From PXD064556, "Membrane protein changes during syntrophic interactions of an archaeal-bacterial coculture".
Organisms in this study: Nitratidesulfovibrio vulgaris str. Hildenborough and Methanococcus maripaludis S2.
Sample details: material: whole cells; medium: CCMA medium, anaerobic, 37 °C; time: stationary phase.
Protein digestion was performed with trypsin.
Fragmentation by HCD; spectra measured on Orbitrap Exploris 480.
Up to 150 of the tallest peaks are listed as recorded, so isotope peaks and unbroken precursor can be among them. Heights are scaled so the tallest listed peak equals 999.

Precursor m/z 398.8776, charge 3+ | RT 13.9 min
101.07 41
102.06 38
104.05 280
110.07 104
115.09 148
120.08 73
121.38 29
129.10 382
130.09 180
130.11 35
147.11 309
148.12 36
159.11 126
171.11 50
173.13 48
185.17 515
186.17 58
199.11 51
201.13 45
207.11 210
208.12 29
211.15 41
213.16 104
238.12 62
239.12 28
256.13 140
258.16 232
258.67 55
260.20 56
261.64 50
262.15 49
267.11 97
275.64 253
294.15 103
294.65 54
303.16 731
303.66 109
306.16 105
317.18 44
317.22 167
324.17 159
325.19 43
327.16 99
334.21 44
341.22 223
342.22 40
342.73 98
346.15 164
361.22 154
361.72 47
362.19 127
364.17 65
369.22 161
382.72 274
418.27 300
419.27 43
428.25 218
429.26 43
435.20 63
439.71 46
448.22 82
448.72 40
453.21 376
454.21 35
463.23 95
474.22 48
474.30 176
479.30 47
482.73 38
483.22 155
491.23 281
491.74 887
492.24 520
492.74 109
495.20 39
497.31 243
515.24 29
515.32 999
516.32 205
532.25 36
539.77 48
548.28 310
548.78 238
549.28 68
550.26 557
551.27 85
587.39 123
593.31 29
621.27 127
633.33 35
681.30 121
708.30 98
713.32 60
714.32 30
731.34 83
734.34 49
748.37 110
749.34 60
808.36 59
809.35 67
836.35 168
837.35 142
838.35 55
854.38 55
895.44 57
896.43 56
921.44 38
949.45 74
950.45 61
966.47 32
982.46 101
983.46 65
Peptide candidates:
- VLSFDRDSQK, 0.99
Formula: C51H83N15O18 | Precursor mass error: +5.8 ppm | Intensity explained: 31% | Bonds covered: 7 of 9 | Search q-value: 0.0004 | From protein: Small ribosomal subunit protein bS1 (rpsA, Q726F8) | Residues whose order the peaks leave open: D7-Q9
Fragment annotation:
| m/z | ion |
|---|---|
| 101.07 | Imm-Q |
| 120.08 | Imm-F |
| 129.10 | y(1)-H2O |
| 130.09 | y(1)-NH3 |
| 130.11 | y(1)-H2O+i |
| 147.11 | y(1) |
| 148.12 | y(1)+i |
| 185.17 | a(2) |
| 186.17 | a(2)+i |
| 213.16 | b(2) |
| 239.12 | y(4)^2 |
| 317.18 | y(5)^2 |
| 439.71 | y(7)-NH3^2 |
| 448.22 | y(7)^2 |
| 482.73 | y(8)-H2O^2 |
| 483.22 | y(8)-NH3^2 |
| 491.74 | y(8)^2 |
| 492.24 | y(8)^2+i |
| 492.74 | y(8)^2+2i |
| 539.77 | y(9)-NH3^2 |
| 548.28 | y(9)^2 |
| 548.78 | y(9)^2+i |
| 549.28 | y(9)^2+2i |
| 633.33 | y(5) |
| 731.34 | y(6)-NH3 |
| 748.37 | y(6) |
| 895.44 | y(7) |
| 982.46 | y(8) |
| 983.46 | y(8)+i |
Further peaks fit a co-eluting peptide: SVHEPMPTGIK (3+), giving y(2) 260.20, y(3) 317.22, b(3) 324.17, y(4) 418.27, b(4) 453.21, y(5) 515.32, b(5) 550.26, b(6) 681.30